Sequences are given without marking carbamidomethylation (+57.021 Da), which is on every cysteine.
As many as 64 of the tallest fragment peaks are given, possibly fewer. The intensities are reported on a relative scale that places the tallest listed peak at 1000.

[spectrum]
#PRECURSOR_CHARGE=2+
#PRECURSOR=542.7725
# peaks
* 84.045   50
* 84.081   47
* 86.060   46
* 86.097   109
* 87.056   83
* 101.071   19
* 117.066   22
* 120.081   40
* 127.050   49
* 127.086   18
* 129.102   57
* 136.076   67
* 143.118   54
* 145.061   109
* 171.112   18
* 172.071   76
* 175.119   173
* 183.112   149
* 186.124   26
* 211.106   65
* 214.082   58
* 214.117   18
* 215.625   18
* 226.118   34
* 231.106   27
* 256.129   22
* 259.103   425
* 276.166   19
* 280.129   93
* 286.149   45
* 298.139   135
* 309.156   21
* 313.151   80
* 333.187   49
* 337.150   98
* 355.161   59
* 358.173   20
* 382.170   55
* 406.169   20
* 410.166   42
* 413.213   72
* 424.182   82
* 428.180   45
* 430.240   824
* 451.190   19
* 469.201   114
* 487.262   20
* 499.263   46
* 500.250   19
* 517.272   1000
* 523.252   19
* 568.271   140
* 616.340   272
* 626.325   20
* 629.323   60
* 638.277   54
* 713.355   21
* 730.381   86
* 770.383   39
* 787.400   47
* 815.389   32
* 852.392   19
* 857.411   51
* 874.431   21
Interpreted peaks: 84.05: a1; 87.06: imm N; 117.07: int SG-CO; 127.05: int SG-H2O; 145.06: int SG; 172.07: int GN; 175.12: y1; 183.11: a2; 186.12: int NV-CO; 211.11: b2; 214.12: int NV; 256.13: int PGT; 259.10: int SGN; 276.17: y2; 280.13: b3-H2O; 298.14: b3; 333.19: y3; 337.15: b4-H2O; 355.16: b4; 358.17: int VSGN; 413.21: y4-NH3; 430.24: y4; 451.19: b5-H2O; 469.20: b5; 499.26: y5-H2O; 500.25: y5-NH3; 517.27: y5; 568.27: b6; 616.34: y6; 638.28: b7-NH3; 713.36: y7-NH3; 730.38: y7; 770.38: y8-NH3; 787.40: y8; 857.41: y9-NH3; 874.43: y9
Top candidate: [Dehydrated]-EVSGNVSPGTR (confidence 0.99)
Modifications: dehydration on the N-terminus
Calculated monoisotopic mass: 1083.5309 Da
Share of listed intensity explained: 80%
Backbone bonds with an ion: 9 of 10
Residues the ladder does not order: E1-V2

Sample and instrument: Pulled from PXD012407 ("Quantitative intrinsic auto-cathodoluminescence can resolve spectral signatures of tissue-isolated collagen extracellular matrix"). The study tests whether label-free auto-cathodoluminescence scanning electron microscopy can distinguish the molecular composition of isolated extracellular matrix gels, using mass spectrometry proteomics as confirmation. Gels analysed include bovine collagen, rat-tail collagen laminated with human fibrin, and rat collagen gels remodelled by primary human smooth muscle cells for 2 or 4 weeks and then decellularized. The instrument in this experiment was Q Exactive.